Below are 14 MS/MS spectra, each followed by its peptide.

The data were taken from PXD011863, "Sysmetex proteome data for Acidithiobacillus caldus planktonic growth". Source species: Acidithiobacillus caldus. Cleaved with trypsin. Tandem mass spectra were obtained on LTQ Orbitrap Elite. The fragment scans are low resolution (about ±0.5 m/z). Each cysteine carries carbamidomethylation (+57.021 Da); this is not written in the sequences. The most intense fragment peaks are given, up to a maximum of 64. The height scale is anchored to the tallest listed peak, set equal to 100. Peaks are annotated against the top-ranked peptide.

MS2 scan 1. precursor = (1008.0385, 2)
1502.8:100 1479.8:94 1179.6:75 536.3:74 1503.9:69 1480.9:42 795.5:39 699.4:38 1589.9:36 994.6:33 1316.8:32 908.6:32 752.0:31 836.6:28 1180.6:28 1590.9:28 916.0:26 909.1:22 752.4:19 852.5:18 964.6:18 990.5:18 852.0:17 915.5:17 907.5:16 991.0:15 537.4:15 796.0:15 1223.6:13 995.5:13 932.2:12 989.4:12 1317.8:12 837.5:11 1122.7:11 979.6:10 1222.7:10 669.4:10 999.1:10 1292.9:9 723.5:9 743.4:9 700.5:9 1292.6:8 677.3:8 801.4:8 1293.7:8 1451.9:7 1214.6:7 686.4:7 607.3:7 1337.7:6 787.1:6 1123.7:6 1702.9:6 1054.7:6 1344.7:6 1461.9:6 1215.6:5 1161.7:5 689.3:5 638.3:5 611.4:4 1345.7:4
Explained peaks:
ion	m/z
y4	536.3
y5 +Y	699.4
y7 +AH	907.5
y8 +S	994.6
y9 +Q	1122.7
y10 +G	1179.6
y11 +L	1292.9
y13 +PL	1502.8
y13++	752.0
y14 +S	1589.9
y14++	795.5
y15 +I	1702.9
y15++	852.0
y16++ +I	908.6
b7	723.5
b8 +L	836.6
b13	1316.8
b14 +Y	1479.8
b14-H2O	1461.9
a14	1451.9
prec-H2O++	999.1
y4 13C	537.4
y5 13C	700.5
b8 13C	837.5
y8 13C	995.5
y9 13C	1123.7
y10 13C	1180.6
y11 13C	1293.7
b13 13C	1317.8
b14 13C	1480.9
y13 13C	1503.9
y14 13C	1590.9
Hits:
1. AQIISPLLGQSAHYPTYR - 99%
Modified residues: none | Formula: C92H143N25O26 | Monoisotopic mass: 2014.0636 Da | Backbone bonds with an ion: 11 of 17

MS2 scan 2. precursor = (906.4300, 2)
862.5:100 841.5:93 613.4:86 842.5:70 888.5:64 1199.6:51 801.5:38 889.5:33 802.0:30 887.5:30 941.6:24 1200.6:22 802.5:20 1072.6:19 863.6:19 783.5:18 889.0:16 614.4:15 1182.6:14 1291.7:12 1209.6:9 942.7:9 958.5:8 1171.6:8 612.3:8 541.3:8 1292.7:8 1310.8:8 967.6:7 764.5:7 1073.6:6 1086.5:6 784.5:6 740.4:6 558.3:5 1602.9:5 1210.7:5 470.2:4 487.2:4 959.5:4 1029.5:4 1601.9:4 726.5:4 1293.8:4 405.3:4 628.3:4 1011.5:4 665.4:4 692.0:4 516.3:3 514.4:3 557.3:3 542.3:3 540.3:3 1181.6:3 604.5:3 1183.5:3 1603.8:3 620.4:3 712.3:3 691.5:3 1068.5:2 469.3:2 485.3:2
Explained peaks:
ion	m/z
y4	516.3
y5 +P	613.4
y6 +L	726.5
y7 +G	783.5
y9 +SA	941.6
y10 +M	1072.6
y11 +H	1209.6
y12 +T	1310.8
b7	740.4
b9 +MS	958.5
b10 +A	1029.5
b11 +G	1086.5
b12 +L	1199.6
b5-NH3	485.3
b10-H2O	1011.5
b11-H2O	1068.5
b12-H2O	1181.6
b12-NH3	1182.6
a7	712.3
a12	1171.6
y5 13C	614.4
y7 13C	784.5
y9 13C	942.7
b9 13C	959.5
y10 13C	1073.6
b12-NH3 13C	1183.5
b12 13C	1200.6
y11 13C	1210.7
Hits:
1. NNASDTHMSAGLPPMLR - 99%
Modified residues: none | Formula: C74H122N24O25S2 | Monoisotopic mass: 1810.8454 Da | Backbone bonds with an ion: 9 of 16

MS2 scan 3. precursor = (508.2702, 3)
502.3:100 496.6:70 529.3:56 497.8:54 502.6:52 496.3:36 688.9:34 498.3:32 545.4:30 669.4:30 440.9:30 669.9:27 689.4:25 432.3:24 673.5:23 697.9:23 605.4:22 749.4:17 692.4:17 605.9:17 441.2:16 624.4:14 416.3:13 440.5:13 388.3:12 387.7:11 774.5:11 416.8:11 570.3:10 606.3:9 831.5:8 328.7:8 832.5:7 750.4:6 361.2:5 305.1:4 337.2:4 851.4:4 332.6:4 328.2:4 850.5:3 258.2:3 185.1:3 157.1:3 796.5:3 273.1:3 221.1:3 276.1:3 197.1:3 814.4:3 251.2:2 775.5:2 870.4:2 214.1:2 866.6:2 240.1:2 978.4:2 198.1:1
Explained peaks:
ion	m/z
y2 +EK	276.1
y3 +R	432.3
y4 +L	545.4
y4++	273.1
y5 +Q	673.5
y5++	337.2
y6 +T	774.5
y6++	387.7
y7 +G	831.5
y7++	416.3
y10++ +SEY	605.9
b2 +GR	214.1
b3++ +V	157.1
b5 +SE	529.3
b6 +Y	692.4
b7 +G	749.4
b8 +T	850.5
b11++ +QLR	624.4
b12++ +E	688.9
y2-H2O	258.2
b2-NH3	197.1
prec-H2O+++	502.3
b7 13C	750.4
y6 13C	775.5
Hits:
1. GRVSEYGTQLREK - 99%
Modified residues: none | Formula: C64H107N21O22 | Monoisotopic mass: 1521.7900 Da | Backbone bonds with an ion: 10 of 12

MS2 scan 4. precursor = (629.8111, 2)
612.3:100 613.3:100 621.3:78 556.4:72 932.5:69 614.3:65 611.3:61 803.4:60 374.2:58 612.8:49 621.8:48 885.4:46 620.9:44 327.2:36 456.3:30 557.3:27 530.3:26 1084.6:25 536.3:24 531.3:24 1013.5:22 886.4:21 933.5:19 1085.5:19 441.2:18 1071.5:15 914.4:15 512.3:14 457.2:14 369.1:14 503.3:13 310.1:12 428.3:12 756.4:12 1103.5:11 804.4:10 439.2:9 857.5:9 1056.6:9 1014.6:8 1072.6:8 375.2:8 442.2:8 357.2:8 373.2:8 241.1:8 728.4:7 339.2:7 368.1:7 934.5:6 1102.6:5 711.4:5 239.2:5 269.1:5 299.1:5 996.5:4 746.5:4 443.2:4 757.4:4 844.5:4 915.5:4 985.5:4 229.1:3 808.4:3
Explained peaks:
ion	m/z
y3 +QAR	374.2
y4 +E	503.3
y6 +DQ	746.5
y7 +G	803.4
y8 +E	932.5
b3 +AVR	327.2
b4 +E	456.3
b7 +GDQ	756.4
b8 +E	885.4
b9 +Q	1013.5
b10 +A	1084.6
y2-NH3	229.1
y3-NH3	357.2
y8-H2O	914.4
y9-NH3	1071.5
b3-NH3	310.1
b4-NH3	439.2
b6-NH3	611.3
b9-NH3	996.5
a3	299.1
a4	428.3
a9	985.5
prec-H2O++	620.9
y3 13C	375.2
b7 13C	757.4
y7 13C	804.4
b8 13C	886.4
y8 13C	933.5
b9 13C	1014.6
y9-NH3 13C	1072.6
b10 13C	1085.5
Hits:
1. AVREGDQEQAR - 99%
Modified residues: none | Formula: C49H83N19O20 | Monoisotopic mass: 1257.6062 Da | Backbone bonds with an ion: 7 of 10

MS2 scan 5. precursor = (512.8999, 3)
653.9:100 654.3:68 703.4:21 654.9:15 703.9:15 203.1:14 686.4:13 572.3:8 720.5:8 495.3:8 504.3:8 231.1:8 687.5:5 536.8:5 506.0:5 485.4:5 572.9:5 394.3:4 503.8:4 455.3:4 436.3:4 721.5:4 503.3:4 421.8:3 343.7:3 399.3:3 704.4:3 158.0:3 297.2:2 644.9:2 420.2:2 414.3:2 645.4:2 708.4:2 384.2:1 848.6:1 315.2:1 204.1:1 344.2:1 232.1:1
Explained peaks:
ion	m/z
y7++	421.8
y9++ +DD	536.8
y11++ +YA	653.9
y12++ +V	703.4
b2 +MV	231.1
b3 +Y	394.3
y1-NH3	158.0
b9-H2O++	503.3
a2	203.1
Hits:
1. MVYADDGDRHTTR - 90%
Modified residues: none | Formula: C62H97N21O23S | Monoisotopic mass: 1535.6787 Da | Backbone bonds with an ion: 5 of 12

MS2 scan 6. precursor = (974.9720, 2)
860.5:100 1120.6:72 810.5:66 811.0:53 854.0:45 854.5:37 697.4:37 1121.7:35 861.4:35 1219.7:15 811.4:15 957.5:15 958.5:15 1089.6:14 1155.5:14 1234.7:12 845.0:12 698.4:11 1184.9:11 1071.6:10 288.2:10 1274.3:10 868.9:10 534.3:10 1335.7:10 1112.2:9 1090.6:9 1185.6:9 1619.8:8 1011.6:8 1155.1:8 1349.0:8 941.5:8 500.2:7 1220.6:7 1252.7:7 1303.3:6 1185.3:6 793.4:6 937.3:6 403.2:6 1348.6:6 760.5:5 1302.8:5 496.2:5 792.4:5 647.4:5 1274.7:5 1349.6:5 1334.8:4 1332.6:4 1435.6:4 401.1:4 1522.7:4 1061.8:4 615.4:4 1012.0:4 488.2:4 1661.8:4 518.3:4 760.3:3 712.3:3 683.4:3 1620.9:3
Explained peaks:
ion	m/z
y2 +IR	288.2
y3 +D	403.2
y4 +M	534.3
y5 +Y	697.4
y6 +Y	860.5
y8 +FI	1120.6
y9 +V	1219.7
y10 +D	1334.8
y11 +T	1435.6
y12 +S	1522.7
y13 +P	1619.8
y13++	810.5
y14++ +S	854.0
b6	615.4
b10	1089.6
b11 +Y	1252.7
b14 +YMD	1661.8
y14-H2O++	845.0
b5-H2O	496.2
b7-H2O	712.3
b10-H2O	1071.6
b11-H2O	1234.7
y5 13C	698.4
y6 13C	861.4
b10 13C	1090.6
y8 13C	1121.7
y9 13C	1220.6
y13 13C	1620.9
Hits:
1. ELSPSTDVFIYYMDIR - 99%
Modified residues: none | Formula: C89H133N19O28S | Monoisotopic mass: 1947.9288 Da | Backbone bonds with an ion: 12 of 15

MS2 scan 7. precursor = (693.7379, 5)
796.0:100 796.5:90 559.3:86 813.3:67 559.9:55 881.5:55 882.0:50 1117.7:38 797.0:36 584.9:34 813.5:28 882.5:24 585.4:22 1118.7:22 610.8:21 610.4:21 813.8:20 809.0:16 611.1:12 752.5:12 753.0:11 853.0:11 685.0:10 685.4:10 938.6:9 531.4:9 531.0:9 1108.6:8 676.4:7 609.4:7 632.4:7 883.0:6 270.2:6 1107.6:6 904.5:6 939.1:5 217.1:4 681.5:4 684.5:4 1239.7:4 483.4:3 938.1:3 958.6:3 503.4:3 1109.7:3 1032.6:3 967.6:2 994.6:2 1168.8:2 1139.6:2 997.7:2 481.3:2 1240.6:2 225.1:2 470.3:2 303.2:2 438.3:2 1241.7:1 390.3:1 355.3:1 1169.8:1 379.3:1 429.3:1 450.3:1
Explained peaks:
ion	m/z
y8	1032.6
y12++	752.5
b2 +SE	217.1
b8	994.6
b9 +L	1107.6
b15++	853.0
b17++ +GI	938.1
Hits:
1. SEYTVREELKPSGLDGISDDQINDHWGLYK - 90%
Modified residues: none | Formula: C152H230N40O53 | Monoisotopic mass: 3463.6532 Da | Backbone bonds with an ion: 7 of 29

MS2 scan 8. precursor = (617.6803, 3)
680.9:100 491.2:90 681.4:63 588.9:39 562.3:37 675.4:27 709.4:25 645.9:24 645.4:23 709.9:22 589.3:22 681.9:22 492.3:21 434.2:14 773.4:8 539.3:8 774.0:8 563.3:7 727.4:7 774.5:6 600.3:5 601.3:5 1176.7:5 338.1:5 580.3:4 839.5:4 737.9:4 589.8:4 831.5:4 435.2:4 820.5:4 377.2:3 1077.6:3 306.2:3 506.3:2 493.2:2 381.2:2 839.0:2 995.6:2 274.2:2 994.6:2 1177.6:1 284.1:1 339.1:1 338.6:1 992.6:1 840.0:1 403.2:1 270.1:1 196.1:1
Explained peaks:
ion	m/z
y2 +MR	306.2
y3 +A	377.2
y4 +G	434.2
y5 +G	491.2
y6 +A	562.3
y7 +I	675.4
y7++	338.1
y9 +GV	831.5
b11	1077.6
b11++	539.3
b12 +V	1176.7
b12++	588.9
b13++ +I	645.4
b14++ +A	680.9
b15++ +G	709.4
b16++ +G	737.9
b17++ +A	773.4
b18++ +M	839.0
y4 13C	435.2
y5 13C	492.3
y6 13C	563.3
b12 13C	1177.6
Hits:
1. VILRPAPEGSGVIAGGAMR - 99%
Modified residues: none | Formula: C80H139N25O23S | Monoisotopic mass: 1850.0196 Da | Backbone bonds with an ion: 9 of 18

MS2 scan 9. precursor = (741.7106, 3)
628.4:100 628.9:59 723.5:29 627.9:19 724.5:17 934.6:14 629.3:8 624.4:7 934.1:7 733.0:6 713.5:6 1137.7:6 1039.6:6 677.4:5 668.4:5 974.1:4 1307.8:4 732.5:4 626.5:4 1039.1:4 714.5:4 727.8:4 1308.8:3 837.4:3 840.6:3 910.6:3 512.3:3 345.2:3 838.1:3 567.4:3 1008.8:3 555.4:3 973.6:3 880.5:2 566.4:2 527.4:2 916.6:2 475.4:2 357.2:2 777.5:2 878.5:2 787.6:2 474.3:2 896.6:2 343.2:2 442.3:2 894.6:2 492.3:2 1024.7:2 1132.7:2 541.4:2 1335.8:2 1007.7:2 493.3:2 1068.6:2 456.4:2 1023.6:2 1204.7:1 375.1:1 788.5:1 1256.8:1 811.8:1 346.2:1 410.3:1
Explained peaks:
ion	m/z
y4	512.3
y16++	934.1
b3 +EQV	357.2
b8	910.6
b17++	973.6
b5-H2O	566.4
b5-NH3	567.4
Hits:
1. EQVVQNLVNMEVLSQYAMK - 90%
Modified residues: none | Formula: C96H159N25O31S2 | Monoisotopic mass: 2222.1075 Da | Backbone bonds with an ion: 4 of 18

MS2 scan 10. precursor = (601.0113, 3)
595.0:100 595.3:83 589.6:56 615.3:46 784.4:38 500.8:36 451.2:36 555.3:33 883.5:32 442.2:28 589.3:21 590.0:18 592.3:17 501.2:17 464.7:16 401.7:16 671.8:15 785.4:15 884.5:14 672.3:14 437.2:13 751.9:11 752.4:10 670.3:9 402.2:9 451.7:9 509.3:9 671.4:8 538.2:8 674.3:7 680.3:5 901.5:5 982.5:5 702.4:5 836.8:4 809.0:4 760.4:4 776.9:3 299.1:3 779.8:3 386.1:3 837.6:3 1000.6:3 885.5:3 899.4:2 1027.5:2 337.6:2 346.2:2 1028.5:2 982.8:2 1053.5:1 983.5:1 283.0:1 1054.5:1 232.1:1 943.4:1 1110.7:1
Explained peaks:
ion	m/z
y2 +GR	232.1
y4 +PL	442.2
y5 +L	555.3
y6 +D	670.3
y7 +N	784.4
y8 +V	883.5
y9 +V	982.5
y12++ +RHQ	702.4
y13++ +V	751.9
y14++ +I	809.0
y15++ +G	836.8
b3 +QGI	299.1
b6++ +VRH	346.2
b9++ +QVV	509.3
b12++ +NDL	680.3
y5-NH3	538.2
b6-NH3	674.3
b8-NH3	901.5
b9-NH3	1000.6
b8-H2O++ or b8-NH3++	451.2
b9-H2O++ or b9-NH3++	500.8
b12-NH3++ or b12-H2O++	671.8
prec-H2O+++	595.0
y8 13C	884.5
Hits:
1. QGIVRHQVVNDLPLGR - 99%
Modified residues: none | Formula: C78H133N27O22 | Monoisotopic mass: 1800.0118 Da | Backbone bonds with an ion: 12 of 15

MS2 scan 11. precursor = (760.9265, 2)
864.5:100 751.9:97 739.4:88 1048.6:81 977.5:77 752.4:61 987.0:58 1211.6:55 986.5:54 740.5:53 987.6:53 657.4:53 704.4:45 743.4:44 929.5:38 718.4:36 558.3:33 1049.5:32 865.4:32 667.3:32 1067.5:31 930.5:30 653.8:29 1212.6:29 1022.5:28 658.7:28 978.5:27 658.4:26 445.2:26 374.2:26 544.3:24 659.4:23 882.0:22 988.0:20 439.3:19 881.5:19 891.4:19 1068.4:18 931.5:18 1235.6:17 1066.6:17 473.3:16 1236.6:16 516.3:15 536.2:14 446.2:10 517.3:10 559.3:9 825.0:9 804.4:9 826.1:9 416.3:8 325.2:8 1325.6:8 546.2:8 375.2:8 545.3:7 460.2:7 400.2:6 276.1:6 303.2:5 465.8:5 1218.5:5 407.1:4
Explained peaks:
ion	m/z
y2 +TR	276.1
y3 +Y	439.3
y7	864.5
y8 +L	977.5
y9 +A	1048.6
y10 +Y	1211.6
b4	473.3
b5 +A	544.3
b6 +L	657.4
y11-H2O++	653.8
a4	445.2
a5	516.3
prec-H2O++	751.9
b5 13C	545.3
b6 13C	658.4
y7 13C	865.4
y8 13C	978.5
y9 13C	1049.5
y10 13C	1212.6
Hits:
1. VPIYALTPQVYTR - 99%
Modified residues: none | Formula: C72H113N17O19 | Monoisotopic mass: 1519.8399 Da | Backbone bonds with an ion: 6 of 12

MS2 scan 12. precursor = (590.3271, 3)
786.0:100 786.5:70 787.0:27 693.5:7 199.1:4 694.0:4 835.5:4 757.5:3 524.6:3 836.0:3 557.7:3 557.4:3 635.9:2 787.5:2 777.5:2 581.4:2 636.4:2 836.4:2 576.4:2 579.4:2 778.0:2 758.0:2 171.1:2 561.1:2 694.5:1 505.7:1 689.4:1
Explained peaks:
ion	m/z
y12++	635.9
y13++ +D	693.5
y14++ +Q	757.5
y15++ +G	786.0
y16++ +V	835.5
y16+++	557.4
b2 +VV	199.1
Hits:
1. VVGQDEAVTAVANAIRR - 90%
Modified residues: none | Formula: C74H129N25O25 | Monoisotopic mass: 1767.9591 Da | Backbone bonds with an ion: 5 of 16

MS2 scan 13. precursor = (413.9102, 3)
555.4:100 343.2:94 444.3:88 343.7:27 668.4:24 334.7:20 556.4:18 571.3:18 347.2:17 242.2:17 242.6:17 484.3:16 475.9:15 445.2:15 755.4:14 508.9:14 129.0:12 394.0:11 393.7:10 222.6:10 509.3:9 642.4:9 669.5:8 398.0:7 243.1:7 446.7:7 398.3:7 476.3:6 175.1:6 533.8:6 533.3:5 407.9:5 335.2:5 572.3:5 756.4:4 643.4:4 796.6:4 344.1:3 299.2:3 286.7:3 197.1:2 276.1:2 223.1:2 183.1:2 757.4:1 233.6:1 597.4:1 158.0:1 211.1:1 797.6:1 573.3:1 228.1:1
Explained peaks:
ion	m/z
y1 +R	175.1
y3 +GD	347.2
y4 +P	444.3
y4++	222.6
y5++ +K	286.7
y6++ +L	343.2
y10++	571.3
b2++ +VR	129.0
b5 +ALD	555.4
b6 +L	668.4
b7 +K	796.6
b9++ +PG	475.9
b10++ +D	533.3
y4 13C	445.2
b5 13C	556.4
b6 13C	669.5
b7 13C	797.6
Hits:
1. VRALDLKPGDR - 99%
Modified residues: none | Formula: C53H94N18O16 | Monoisotopic mass: 1238.7095 Da | Backbone bonds with an ion: 8 of 10

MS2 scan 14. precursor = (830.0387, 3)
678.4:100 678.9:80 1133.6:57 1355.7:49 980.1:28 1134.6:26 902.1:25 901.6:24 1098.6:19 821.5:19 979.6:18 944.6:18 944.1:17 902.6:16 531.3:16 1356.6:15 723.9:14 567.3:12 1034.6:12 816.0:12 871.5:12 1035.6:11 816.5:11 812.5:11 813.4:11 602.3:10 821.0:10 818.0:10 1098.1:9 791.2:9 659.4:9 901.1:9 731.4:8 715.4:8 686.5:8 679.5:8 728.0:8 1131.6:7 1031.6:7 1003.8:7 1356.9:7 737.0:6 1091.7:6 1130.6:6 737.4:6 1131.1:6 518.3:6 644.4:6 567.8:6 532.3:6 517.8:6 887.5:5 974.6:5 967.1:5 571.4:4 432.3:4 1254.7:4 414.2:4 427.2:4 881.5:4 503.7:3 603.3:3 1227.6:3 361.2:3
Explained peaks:
ion	m/z
y4	518.3
y9	1133.6
y9++	567.3
b10	979.6
b12 +M(ox)T	1227.6
b13 +Q	1355.7
b13++	678.4
b13 13C	1356.6
Hits:
1. GYACGALNGDM(ox)TQAMREQTIER - 85%
Modified residues: oxidation on M11 | Formula: C99H162N32O37S3 | Monoisotopic mass: 2487.0941 Da | Backbone bonds with an ion: 4 of 21